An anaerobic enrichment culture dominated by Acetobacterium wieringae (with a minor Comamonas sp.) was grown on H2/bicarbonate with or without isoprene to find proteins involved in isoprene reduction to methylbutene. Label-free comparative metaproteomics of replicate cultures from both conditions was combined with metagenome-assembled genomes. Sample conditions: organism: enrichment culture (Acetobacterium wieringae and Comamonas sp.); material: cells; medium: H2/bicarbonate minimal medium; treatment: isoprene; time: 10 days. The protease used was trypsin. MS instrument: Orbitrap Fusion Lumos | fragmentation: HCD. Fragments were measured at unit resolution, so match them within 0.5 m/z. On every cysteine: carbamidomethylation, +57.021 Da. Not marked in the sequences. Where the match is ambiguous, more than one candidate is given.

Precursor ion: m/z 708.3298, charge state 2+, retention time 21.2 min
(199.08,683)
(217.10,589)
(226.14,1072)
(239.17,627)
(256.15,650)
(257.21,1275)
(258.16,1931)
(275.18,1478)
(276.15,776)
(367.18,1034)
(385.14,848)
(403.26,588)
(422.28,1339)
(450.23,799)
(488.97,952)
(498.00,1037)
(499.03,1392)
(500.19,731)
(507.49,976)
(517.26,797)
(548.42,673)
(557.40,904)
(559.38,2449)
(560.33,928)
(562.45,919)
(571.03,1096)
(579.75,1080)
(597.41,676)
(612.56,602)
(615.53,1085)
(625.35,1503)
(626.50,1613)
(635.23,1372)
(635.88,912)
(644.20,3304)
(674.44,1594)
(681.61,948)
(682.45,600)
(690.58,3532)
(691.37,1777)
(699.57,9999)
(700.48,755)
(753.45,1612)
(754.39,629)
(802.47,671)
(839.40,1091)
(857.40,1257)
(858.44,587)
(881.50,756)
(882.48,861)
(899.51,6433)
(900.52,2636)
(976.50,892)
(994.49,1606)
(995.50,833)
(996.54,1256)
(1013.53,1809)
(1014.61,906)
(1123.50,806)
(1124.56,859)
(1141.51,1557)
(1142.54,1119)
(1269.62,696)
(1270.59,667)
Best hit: EGSENPKDHFQK
Assignment confidence: high
PTMs: none
Error: -1.9 ppm
Matched intensity: 62%
Bond coverage: 9 of 11
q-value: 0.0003
Interpreted peaks: y2 (275.18); y3 (422.28); y4 (559.38); y5 (674.44); y6 (802.47); y7 (899.51); y7++ (450.23); y8 (1013.53); y8++ (507.49); y10++ (615.53); y11++ (644.20); b4 (403.26); b5 (517.26); b8 (857.40); b9 (994.49); b10 (1141.51); y2-H2O (257.21); y2-NH3 (258.16); y7-H2O (881.50); y7-NH3 (882.48); y8-NH3 (996.54); b3-H2O (256.15); b4-H2O (385.14); b8-H2O (839.40); b9-H2O (976.50); b10-H2O (1123.50); y9-H2O or b10-NH3 (1124.56); precursor-H2O++ (699.57); y4 isotope (560.33); b8 isotope (858.44); y7 isotope (900.52); y8 isotope (1014.61)